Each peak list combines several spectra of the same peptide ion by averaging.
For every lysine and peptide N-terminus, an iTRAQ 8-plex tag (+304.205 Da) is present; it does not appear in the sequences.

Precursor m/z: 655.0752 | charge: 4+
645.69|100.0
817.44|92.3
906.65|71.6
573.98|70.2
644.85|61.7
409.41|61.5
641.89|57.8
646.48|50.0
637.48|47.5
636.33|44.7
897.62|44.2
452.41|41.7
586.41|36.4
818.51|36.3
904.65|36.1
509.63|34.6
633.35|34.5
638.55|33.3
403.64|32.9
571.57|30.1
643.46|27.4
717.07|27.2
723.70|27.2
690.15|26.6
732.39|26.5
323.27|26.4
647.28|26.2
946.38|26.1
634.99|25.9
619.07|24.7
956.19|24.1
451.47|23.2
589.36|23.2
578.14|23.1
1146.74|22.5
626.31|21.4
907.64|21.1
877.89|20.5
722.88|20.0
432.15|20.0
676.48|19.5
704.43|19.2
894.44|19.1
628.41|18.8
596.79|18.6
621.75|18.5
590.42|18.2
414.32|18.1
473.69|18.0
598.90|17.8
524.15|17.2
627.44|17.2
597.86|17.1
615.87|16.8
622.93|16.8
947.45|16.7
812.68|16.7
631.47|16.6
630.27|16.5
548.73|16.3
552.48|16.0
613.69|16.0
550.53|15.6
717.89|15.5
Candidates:
1. M[+15.9949]PSAVGYQPTLSTEMGTLQ[+0.9840]ER 90%
Modifications: oxidation on M1 and deamidation on Q19; Elemental formula: C104[13C]7H181N28[15N]O39S2; Theoretical neutral mass: 2616.2718 Da; Matched intensity: 18%; Source protein: ATP synthase subunit beta, chloroplastic (atpB, P19366); Order taken from the database: P2-S3, Y7-Q8, P9-T10, L11-M15, G16-R21
Identified fragments:
704.43,y6
633.35,y11^2
732.39,y13^2
877.89,y15^2
906.65,y16^2
956.19,y17^2
452.41,b1
636.33,b3
630.27,y5-NH3
946.38,y8-H2O
947.45,y8-H2O isotope

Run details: Organism: Arabidopsis thaliana. The data were collected using CID fragmentation. Expect fragment mass errors of up to 0.5 m/z.